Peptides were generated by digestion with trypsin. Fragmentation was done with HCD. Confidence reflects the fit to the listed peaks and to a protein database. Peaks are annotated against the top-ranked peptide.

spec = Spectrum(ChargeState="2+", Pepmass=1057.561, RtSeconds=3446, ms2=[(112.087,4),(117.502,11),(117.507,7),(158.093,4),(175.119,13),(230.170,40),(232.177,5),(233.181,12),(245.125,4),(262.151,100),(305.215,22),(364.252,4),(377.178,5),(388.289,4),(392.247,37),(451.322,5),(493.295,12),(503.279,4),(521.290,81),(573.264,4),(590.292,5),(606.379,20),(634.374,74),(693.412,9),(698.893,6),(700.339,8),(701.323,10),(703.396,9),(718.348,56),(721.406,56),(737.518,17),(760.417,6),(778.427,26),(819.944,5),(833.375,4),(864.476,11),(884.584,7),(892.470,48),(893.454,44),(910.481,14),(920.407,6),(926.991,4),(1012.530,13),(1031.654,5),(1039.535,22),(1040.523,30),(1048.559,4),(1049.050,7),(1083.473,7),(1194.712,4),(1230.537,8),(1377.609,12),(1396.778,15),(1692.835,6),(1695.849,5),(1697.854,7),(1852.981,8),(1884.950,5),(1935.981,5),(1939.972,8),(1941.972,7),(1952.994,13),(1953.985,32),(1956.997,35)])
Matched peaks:
* 175.119 = y_1 +R
* 262.151 = y_2 +S
* 377.178 = y_3 +D
* 590.292 = y_5 +NV
* 718.348 = y_6 +Q
* 833.375 = y_7 +D
* 920.407 = y_8 +S
* 1083.473 = y_9 +Y
* 1230.537 = y_10 +F
* 1377.609 = y_11 +F
* 737.518 = b_1 +[+304.2071]-K[+304.2071]
* 884.584 = b_2 +F
* 1031.654 = b_3 +F
* 1194.712 = b_4 +Y
* 1396.778 = b_6 +SD
* 698.893 = b_6++
* 819.944 = b_8++ +QN
* 1852.981 = b_10 +VD
* 926.991 = b_10++
* 158.093 = y_1-NH3
* 245.125 = y_2-NH3
* 573.264 = y_5-NH3
* 700.339 = y_6-H2O
* 701.323 = y_6-NH3
* 1048.559 = precursor-H2O++
* 1049.050 = precursor-NH3++
* 112.087 = imm(R-NH3)
* 305.215 = whole tag
Match: [+304.2071]-K[+304.2071]FFYSDQNVDSR
Confidence in the match: secure, 99%
Intensity explained: 33% | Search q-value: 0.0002 | Precursor neutral mass: 2113.107 Da